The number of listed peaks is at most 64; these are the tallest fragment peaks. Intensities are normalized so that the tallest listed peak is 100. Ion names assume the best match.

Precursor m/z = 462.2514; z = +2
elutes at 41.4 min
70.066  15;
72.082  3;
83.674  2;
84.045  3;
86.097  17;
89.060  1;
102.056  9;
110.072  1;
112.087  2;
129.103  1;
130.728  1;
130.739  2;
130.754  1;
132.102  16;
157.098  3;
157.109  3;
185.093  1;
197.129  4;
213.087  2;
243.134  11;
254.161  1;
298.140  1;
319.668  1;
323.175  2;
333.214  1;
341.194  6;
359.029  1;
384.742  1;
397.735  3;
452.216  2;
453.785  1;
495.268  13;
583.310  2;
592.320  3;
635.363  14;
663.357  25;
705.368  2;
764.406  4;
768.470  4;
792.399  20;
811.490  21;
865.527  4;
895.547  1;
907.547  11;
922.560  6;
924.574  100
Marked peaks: 792.399 b7, 86.097 Imm-L/I, 132.102 y1, 70.066 Imm-P, 243.134 y2-NH3, 102.056 Imm-E, 341.194 b3, 764.406 a7, 84.045 Imm-E-H2O, 452.216 internal PEPQ, 583.310 y5, 112.087 Imm-R-NH3, 254.161 b2
Putative IDs: {"RPSPEPQI": 0.40, "RPGPSPEAL": 0.15, "PRSPQPEL": 0.10, "RPGPSPAEL": 0.05}

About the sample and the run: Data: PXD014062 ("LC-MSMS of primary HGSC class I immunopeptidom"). The sample originates from Homo sapiens. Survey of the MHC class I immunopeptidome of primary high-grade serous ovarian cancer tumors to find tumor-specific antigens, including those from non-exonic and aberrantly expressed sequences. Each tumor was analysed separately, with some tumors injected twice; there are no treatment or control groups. Sample conditions: material: ovarian tumor tissue; clinical group: high-grade serous ovarian carcinoma; extract: MHC class I immunoprecipitated peptides (W6/32). These are peptides measured without any protease digest. The data come from Q Exactive HF.